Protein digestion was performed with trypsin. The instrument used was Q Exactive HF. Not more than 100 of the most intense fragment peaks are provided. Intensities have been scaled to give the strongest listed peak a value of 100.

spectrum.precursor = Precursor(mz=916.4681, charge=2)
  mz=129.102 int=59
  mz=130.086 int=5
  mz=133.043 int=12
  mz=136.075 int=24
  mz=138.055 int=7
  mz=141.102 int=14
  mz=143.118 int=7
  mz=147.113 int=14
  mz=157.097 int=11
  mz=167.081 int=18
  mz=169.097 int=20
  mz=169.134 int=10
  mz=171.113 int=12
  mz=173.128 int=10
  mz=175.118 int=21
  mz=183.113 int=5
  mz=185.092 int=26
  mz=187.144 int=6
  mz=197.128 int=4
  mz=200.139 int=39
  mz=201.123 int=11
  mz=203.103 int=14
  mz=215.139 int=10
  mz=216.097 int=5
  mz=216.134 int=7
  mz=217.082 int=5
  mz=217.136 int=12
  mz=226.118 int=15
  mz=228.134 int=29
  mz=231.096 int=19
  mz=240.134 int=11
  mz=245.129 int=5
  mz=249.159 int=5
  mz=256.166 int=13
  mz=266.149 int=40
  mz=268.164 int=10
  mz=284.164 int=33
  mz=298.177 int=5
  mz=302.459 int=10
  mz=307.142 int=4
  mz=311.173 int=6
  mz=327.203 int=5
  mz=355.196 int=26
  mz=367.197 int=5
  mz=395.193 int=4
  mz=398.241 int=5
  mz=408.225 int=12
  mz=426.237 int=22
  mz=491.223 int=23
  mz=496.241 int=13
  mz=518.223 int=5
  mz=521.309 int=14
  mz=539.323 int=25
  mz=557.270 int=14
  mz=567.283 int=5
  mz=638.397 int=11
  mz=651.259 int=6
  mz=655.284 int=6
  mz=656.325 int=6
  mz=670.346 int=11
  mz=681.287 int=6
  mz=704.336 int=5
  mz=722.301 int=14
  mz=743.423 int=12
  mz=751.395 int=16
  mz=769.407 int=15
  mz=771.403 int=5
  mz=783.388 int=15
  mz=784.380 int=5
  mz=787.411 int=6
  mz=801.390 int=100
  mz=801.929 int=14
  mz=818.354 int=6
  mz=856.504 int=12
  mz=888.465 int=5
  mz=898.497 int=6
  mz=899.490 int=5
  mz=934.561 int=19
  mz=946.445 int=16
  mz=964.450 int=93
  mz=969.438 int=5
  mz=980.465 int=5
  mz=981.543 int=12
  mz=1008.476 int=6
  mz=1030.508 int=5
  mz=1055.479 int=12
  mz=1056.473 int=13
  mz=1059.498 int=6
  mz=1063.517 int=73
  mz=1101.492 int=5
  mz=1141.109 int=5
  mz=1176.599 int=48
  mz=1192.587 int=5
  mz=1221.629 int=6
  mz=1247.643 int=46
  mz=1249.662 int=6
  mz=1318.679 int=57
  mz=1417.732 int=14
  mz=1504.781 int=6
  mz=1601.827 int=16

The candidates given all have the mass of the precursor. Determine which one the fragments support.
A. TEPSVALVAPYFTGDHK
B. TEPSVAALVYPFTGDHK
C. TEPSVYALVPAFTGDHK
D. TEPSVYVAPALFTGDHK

B, sequence TEPSVAALVYPFTGDHK. Match counts for b and y ions: 10 for A, 15 for B, 8 for C and 9 for D.

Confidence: 99%
Matched peaks:
129.102 → y1-H2O
130.086 → y1-NH3
136.075 → immonium Y
143.118 → int VA-CO
147.113 → y1
157.097 → int PS-CO
167.081 → int PS-H2O
171.113 → int VA
185.092 → int PS
203.103 → a2
231.096 → b2
245.129 → int PF
256.166 → int AAL
355.196 → int PSVA
426.237 → int PSVAA
496.241 → b5-H2O
518.223 → int PFTGD
557.270 → y5
567.283 → b6-H2O
655.284 → int PFTGDH
656.325 → b7
704.336 → y6
751.395 → b8-H2O
769.407 → b8
783.388 → y7-H2O
801.390 → y7
946.445 → y8-H2O
964.450 → y8
1063.517 → y9
1176.599 → y10
1247.643 → y11
1318.679 → y12
1417.732 → y13
1504.781 → y14
1601.827 → y15